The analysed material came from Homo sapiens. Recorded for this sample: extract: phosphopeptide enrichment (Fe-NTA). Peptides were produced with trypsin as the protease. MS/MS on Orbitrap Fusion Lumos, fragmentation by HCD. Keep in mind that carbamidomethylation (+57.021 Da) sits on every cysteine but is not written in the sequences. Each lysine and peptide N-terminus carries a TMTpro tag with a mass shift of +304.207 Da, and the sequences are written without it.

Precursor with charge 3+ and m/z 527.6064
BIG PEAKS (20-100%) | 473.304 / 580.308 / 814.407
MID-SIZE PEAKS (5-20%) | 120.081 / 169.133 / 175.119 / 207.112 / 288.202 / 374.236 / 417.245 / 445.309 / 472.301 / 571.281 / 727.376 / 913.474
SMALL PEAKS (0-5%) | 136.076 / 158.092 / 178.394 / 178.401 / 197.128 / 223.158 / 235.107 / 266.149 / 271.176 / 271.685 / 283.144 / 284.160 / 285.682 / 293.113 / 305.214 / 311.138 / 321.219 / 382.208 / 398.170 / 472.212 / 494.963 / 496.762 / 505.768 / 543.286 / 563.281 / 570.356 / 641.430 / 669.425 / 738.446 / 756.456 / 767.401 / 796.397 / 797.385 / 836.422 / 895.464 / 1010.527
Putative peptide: S(+79.97)VPVSFYEIR [very high]
Modified residues: phosphorylation on S1 | Precursor mass error: +0.1 ppm | Matched intensity: 87% | Protein: Rho guanine nucleotide exchange factor 18 (ARHGEF18, Q6ZSZ5) | Precursor neutral mass: 1579.797 Da | Order not shown by the fragments: none
Assigned peaks: 120.081 imm. F, 136.076 imm. Y, 158.092 y1-17, 169.133 int. VP-28, 175.119 y1, 197.128 int. VP, 207.112 int. SF-28, 235.107 int. SF, 266.149 int. PVS-18, 271.176 y2-17, 283.144 int. FY-28, 284.160 int. PVS, 288.202 y2, 293.113 int. YE, 305.214 intact tag, 311.138 int. FY, 398.170 int. SFY, 417.245 y3, 472.212 b1, 473.304 b2-98, 496.762 y8-18^2+, 505.768 y8^2+, 543.286 a2, 563.281 y4-17, 570.356 b3-98, 571.281 b2, 580.308 y4, 669.425 b4-98, 727.376 y5, 756.456 b5-98, 767.401 b4, 796.397 y6-18, 797.385 y6-17, 814.407 y6, 836.422 b5-18, 895.464 y7-18, 913.474 y7, 1010.527 y8